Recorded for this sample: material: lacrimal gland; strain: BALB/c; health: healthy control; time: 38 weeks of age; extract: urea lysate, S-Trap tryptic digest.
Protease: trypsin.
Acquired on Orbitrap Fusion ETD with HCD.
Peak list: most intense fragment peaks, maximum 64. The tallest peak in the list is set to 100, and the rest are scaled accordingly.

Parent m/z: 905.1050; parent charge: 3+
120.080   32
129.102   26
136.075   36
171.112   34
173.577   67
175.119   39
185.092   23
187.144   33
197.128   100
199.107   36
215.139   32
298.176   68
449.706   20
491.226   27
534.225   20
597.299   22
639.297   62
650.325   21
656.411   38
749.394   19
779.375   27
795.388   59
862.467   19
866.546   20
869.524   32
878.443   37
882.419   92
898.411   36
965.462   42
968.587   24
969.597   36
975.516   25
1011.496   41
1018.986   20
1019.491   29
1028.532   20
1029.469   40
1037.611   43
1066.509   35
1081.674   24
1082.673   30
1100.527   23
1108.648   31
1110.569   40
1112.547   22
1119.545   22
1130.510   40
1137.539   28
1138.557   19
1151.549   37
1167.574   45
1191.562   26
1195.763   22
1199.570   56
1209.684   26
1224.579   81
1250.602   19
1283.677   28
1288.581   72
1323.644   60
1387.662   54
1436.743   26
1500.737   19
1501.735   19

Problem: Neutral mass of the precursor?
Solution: Subtract 1.00728 from the m/z and multiply the result by 3: 2712.293 Da.

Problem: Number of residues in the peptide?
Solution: The peptide is 25 residues long.

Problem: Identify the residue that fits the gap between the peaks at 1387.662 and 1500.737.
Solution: The spacing comes out at 113.075. That corresponds to leucine or isoleucine (L/I), residue mass 113.084.

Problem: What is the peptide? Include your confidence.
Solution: LTTPTYGDLNHLVSATM[+15.9949]SGVTTC[+45.9877]LR - 99%

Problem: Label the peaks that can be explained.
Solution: b2-H2O (197.128), y8 (882.419), y12-CH4SO (1224.579), y12 (1288.581), b3-H2O (298.176), y5 (639.297), y13-CH4SO (1323.644), y7 (795.388), y22(2+) (1199.570), y13 (1387.662), y22-CH4SO(2+) (1167.574), y9-CH4SO (965.462), y10 (1130.510), y9 (1029.469), y1 (175.119), Imm-Y (136.075), y10-CH4SO (1066.509), a2 (187.144), b2 (215.139), y19(2+)+i (1019.491), y11-CH4SO (1137.539), y20(2+) (1100.527), y19(2+) (1018.986), int. PTYGD (534.225), y14+i (1501.735), y14 (1500.737)